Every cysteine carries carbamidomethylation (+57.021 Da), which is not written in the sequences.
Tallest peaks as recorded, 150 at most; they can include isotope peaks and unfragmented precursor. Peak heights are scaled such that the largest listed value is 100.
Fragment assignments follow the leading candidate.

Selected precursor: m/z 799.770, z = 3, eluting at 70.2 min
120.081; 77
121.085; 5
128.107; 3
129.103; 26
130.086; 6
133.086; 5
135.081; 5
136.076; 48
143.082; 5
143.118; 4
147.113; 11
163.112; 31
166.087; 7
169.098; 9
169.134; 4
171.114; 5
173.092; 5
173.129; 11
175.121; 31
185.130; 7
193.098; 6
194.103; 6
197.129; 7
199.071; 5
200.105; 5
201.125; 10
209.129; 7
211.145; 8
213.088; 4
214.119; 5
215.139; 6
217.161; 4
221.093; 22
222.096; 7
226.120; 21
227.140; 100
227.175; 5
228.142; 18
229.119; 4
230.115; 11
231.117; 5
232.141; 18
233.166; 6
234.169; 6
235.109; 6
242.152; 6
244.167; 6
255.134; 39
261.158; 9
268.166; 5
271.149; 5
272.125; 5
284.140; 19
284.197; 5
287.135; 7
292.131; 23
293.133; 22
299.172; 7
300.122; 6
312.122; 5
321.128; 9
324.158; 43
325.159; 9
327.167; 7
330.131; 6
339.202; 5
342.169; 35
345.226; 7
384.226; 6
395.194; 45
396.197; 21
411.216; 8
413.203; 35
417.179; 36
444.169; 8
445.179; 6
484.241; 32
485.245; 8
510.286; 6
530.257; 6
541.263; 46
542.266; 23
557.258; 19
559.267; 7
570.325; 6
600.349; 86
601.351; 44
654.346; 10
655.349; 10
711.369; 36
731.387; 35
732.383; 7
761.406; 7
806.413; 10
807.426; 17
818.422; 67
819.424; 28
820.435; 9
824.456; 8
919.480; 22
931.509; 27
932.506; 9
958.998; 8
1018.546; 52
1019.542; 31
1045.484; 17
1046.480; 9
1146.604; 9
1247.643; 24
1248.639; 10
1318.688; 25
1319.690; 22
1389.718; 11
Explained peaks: 175.12 [y1 +R], 232.14 [y2 +G], 345.23 [y3 +L], 600.35 [y6 +PAS], 731.39 [y7 +M], 818.42 [y8 +S], 931.51 [y9 +L], 1018.55 [y10 +S], 1146.60 [y11 +Q], 1247.64 [y12 +T], 1318.69 [y13 +A], 1389.72 [y14 +A], 255.13 [b2 +[Delta:H(2)C(2)]-DL], 342.17 [b3 +S], 413.20 [b4 +A], 484.24 [b5 +A], 541.26 [b6 +G], 654.35 [b7 +I], 711.37 [b8 +G], 824.46 [b9 +L], 324.16 [b3-H2O], 395.19 [b4-H2O], 227.14 [a2], 143.08 [int. AA], 143.12 [int. GI-CO], 169.10 [int. PA], 171.11 [int. GI], 173.09 [int. AT], 173.13 [int. LS-CO], 185.13 [int. LA], 200.11 [int. AAG], 201.13 [int. LS], 214.12 [int. AAA], 227.18 [int. LL], 230.12 [int. TQ], 242.15 [int. AGI], 284.20 [int. IGL], 287.14 [int. SAAG], 299.17 [int. AGIG], 228.14 [a2 M+1], 325.16 [b3-H2O M+1], 396.20 [b4-H2O M+1], 485.25 [b5 M+1], 542.27 [b6 M+1], 601.35 [y6 M+1], 819.42 [y8 M+1], 932.51 [y9 M+1], 1019.54 [y10 M+1], 1248.64 [y12 M+1], 1319.69 [y13 M+1]
Matches:
  [Delta:H(2)C(2)]-DLSAAGIGLLAAATQSLSMPASLGR [good, 90%]
Calculated mass: 2396.2733 Da
Matched intensity: 62%
Backbone bonds with an ion: 20 of 24
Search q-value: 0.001
From protein: Matrin-3 (MATR3, P43243)
Precursor neutral mass: 2396.288 Da
Residues the ladder does not order: D1-L2, L10-A11, P20-S22

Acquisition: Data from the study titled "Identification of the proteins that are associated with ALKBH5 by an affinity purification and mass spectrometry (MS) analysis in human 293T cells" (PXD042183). Origin (species): Homo sapiens. Conditions of this sample: strain: HEK293T; material: nuclear extract; genotype: overexpression of HA-tagged ALKBH5; treatment: anti-HA affinity purification (bait HA-ALKBH5); medium: DMEM with 10% fetal bovine serum; extract: anti-HA immunoprecipitate, in-gel. Protease used: trypsin. Mass spectrometer: Q Exactive. Fragmentation method: HCD.